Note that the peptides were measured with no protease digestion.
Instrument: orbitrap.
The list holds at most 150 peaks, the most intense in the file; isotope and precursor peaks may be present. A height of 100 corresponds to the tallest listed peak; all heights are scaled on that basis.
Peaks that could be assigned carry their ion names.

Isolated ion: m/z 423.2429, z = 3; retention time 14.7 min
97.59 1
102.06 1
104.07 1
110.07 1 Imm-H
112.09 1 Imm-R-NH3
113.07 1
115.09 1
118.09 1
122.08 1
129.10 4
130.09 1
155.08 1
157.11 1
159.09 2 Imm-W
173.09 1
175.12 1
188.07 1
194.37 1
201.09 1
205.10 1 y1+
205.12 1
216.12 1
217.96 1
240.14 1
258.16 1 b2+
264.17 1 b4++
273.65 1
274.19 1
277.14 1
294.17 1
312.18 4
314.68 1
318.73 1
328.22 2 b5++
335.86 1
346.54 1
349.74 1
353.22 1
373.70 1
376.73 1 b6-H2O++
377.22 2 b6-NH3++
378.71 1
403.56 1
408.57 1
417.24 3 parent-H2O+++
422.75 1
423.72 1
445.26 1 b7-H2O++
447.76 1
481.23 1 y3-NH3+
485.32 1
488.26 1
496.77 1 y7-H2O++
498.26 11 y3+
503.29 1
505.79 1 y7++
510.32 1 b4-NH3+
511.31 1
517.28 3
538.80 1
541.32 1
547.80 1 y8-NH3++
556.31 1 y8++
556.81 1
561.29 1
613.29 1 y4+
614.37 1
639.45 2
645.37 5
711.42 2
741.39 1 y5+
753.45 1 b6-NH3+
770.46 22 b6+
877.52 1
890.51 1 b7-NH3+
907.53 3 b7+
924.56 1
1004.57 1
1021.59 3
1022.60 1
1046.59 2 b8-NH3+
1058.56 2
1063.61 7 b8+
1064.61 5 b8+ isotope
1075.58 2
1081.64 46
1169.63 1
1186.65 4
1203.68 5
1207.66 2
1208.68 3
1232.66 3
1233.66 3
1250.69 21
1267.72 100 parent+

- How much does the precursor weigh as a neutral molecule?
  Subtract 1.00728 from the m/z and multiply the result by 3: 1266.707 Da.

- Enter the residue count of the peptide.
  Residue count: 9.

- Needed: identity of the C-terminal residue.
  Tryptophan, written W.

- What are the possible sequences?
  RTLRKDHRW
Confidence: 99%